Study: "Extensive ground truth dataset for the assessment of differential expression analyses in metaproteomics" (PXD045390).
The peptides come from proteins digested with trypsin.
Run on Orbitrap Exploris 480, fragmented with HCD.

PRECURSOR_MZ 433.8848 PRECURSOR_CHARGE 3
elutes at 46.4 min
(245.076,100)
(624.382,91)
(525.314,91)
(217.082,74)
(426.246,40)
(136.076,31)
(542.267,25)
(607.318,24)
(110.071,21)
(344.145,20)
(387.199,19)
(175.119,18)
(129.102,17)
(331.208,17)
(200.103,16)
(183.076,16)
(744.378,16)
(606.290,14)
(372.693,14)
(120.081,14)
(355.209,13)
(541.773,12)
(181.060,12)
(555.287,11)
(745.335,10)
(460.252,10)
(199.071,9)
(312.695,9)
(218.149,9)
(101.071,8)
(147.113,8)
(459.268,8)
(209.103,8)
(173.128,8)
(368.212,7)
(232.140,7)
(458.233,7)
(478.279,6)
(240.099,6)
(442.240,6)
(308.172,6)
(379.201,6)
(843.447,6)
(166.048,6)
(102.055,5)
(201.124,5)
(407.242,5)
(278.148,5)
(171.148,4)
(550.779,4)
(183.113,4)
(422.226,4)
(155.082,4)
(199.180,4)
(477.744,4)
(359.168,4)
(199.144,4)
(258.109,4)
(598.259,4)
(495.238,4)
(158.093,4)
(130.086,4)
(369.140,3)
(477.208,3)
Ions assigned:
- immonium Q, 101.071
- immonium E, 102.055
- immonium H, 110.071
- immonium F, 120.081
- y(1)-NH3, 158.093
- y(1), 175.119
- b(2)-NH3, 183.076
- b(2), 200.103
- y(3), 331.208
- y(6)++, 372.693
- y(7)++, 422.226
- y(4)-H2O, 442.240
- y(4), 460.252
- y(8)-H2O++, 477.744
- y(9)-H2O++, 541.773
- y(9)-NH3++, 542.267
- y(9)++, 550.779
- y(10)-NH3++, 606.290
- y(5), 607.318
- y(6), 744.378
- y(7), 843.447
Proposed sequence: AQQEVHFEGVR
Probability: 0.99
Other possibilities: none close
Chemical formula: C56H86N18O18 | Matched intensity: 27% | Bond coverage: 7 of 10 | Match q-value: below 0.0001 | Precursor neutral mass: 1298.633 Da